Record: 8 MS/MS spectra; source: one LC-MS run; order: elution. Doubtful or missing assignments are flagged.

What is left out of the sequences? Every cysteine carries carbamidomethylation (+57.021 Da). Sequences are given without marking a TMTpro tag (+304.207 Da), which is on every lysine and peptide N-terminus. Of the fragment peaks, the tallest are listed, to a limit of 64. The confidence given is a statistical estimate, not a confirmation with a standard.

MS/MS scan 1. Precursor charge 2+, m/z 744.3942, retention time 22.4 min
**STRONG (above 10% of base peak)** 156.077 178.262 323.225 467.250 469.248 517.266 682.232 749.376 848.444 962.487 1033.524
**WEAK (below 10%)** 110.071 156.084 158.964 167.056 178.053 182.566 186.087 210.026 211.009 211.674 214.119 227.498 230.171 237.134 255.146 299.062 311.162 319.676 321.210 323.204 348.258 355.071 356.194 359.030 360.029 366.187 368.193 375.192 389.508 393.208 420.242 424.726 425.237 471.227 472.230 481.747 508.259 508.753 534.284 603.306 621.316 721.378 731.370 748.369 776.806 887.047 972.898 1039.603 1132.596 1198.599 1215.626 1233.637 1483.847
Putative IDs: not identified

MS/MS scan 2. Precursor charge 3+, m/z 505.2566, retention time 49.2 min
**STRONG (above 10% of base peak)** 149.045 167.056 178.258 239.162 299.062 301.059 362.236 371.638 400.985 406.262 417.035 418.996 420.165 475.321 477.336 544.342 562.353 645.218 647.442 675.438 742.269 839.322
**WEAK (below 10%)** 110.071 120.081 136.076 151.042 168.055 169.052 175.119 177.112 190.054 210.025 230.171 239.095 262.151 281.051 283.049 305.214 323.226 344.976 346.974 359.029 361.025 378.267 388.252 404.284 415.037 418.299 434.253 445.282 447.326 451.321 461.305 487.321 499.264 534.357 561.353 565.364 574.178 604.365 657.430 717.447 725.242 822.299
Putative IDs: no reliable match

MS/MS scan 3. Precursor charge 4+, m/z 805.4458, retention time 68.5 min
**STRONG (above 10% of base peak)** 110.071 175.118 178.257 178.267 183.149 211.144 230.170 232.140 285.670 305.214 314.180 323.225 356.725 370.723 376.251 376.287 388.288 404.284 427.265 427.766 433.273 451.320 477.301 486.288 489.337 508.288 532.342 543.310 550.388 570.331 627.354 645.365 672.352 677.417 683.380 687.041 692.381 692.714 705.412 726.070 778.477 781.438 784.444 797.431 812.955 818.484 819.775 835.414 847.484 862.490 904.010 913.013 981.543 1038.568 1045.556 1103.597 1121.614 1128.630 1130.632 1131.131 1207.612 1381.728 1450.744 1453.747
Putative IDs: none found

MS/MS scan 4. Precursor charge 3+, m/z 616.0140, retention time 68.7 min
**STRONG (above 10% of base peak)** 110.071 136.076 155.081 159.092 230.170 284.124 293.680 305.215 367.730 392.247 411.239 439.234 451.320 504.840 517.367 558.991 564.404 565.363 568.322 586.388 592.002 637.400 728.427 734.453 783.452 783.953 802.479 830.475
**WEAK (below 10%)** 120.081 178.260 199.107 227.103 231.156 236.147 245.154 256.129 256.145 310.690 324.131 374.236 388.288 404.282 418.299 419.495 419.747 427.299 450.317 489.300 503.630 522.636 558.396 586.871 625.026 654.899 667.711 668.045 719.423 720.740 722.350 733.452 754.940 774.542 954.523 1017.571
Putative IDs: no peptide assigned

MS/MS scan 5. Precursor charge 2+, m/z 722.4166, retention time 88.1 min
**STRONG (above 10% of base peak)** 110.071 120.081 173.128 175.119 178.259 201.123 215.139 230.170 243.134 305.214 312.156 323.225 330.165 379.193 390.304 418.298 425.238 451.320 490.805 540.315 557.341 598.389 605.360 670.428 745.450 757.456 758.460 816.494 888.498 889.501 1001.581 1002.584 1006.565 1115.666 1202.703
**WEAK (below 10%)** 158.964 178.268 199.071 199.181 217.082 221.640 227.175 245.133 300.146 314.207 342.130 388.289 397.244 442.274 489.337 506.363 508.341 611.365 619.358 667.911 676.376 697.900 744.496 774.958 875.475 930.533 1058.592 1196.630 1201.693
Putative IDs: no peptide assigned

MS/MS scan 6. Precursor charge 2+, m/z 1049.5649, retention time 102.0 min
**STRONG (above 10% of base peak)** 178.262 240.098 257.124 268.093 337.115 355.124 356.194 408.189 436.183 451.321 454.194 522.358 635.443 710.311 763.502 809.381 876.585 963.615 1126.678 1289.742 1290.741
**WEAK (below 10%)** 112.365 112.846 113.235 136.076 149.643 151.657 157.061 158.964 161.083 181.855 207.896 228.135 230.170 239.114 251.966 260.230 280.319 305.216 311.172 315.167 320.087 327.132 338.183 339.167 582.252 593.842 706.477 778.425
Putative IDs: no reliable match

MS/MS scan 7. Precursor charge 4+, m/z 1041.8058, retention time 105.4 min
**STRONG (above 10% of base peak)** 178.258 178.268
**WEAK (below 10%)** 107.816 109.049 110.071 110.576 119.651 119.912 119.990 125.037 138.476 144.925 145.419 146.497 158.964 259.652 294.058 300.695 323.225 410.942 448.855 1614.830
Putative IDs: not identified

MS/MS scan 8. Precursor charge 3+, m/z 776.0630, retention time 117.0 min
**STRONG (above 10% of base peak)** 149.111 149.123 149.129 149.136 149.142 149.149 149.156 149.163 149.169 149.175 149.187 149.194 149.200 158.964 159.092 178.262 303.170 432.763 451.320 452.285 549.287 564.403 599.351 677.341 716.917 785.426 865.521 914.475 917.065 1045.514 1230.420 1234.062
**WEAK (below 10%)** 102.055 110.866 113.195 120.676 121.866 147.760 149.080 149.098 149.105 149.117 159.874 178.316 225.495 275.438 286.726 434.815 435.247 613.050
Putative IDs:
  FFWEMDEAESWIK, probability 0.90
Labelled peaks: 102.055: imm E; 159.092: imm W; 451.320: y1; 452.285: b1; 564.403: y2; 599.351: b2; 785.426: b3; 914.475: b4; 1045.514: b5

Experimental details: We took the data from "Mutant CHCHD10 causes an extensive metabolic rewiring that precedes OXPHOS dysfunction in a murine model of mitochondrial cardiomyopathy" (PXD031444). The sample was obtained from Mus musculus. Experimental condition: material: heart. The digesting enzyme was trypsin. Instrument and fragmentation method: Orbitrap Fusion Lumos, HCD.